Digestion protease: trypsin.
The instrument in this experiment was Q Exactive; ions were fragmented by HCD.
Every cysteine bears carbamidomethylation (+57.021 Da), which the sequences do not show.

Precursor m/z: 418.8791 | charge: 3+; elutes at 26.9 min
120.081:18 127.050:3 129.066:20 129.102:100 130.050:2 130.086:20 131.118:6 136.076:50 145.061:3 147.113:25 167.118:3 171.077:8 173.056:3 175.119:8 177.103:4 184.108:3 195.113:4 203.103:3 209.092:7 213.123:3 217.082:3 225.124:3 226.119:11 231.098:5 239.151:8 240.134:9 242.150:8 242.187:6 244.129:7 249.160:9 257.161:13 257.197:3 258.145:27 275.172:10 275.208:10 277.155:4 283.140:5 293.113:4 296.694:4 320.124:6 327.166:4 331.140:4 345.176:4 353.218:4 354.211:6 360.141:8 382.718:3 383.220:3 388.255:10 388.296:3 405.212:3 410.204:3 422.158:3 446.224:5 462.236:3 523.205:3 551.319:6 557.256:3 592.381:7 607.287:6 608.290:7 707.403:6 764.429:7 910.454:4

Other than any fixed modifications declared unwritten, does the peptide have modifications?
Nope.

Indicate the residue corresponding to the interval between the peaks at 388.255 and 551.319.
The residue mass of tyrosine (Y) is 163.063, which matches the gap of 163.064.

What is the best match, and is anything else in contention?
TDKTEEYLQK
Probability correct: 0.99

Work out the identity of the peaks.
129.102 is y1-H2O, 130.086 is y1-NH3, 136.076 is imm Y, 147.113 is y1, 217.082 is b2, 257.161 is y2-H2O, 258.145 is y2-NH3, 275.172 is y2, 327.166 is b3-H2O, 345.176 is b3, 360.141 is internal-TEE, 388.255 is y3, 405.212 is internal-YLQ, 422.158 is internal-EEY, 446.224 is b4, 523.205 is internal-TEEY, 551.319 is y4, 557.256 is b5-H2O, 910.454 is y7

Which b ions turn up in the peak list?
b2, b3 and b4.